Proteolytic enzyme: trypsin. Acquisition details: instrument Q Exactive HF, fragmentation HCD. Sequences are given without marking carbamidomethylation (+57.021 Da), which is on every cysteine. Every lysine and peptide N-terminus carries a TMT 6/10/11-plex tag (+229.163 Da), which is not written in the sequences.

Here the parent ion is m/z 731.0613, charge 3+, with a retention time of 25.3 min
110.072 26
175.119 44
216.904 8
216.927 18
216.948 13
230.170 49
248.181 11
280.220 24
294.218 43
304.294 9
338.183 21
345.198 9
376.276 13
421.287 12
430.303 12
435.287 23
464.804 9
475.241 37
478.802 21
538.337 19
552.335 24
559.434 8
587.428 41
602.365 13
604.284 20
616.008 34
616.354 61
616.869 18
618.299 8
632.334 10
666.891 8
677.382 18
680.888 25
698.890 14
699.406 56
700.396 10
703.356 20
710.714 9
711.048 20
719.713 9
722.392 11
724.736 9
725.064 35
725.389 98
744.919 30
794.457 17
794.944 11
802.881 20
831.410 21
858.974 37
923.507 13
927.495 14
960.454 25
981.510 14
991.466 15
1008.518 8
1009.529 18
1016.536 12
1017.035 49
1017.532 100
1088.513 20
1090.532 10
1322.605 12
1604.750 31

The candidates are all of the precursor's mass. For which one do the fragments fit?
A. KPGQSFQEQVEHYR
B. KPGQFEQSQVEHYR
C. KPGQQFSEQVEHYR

KPGQSFQEQVEHYR, option A.

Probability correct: 99%
Assignments:
precursor-NH3 3+	725.389
b7 2+	616.354
cleaved tag	230.170
y1	175.119
b1 2+	294.218
b1	587.428
y3	475.241
b11 2+	858.974
precursor-H2O 3+	725.064
y13	1604.750
b9 2+	744.919
Imm-H	110.072
b8 2+	680.888
y7	960.454
b6 2+	552.335
b4 2+	435.287
y2	338.183
y6	831.410
b5 2+	478.802
y4	604.284
y5	703.356
y8	1088.513
y13 2+	802.881
b10 2+	794.457
b12 2+	927.495
y10	1322.605
y9 2+	618.299
a1	559.434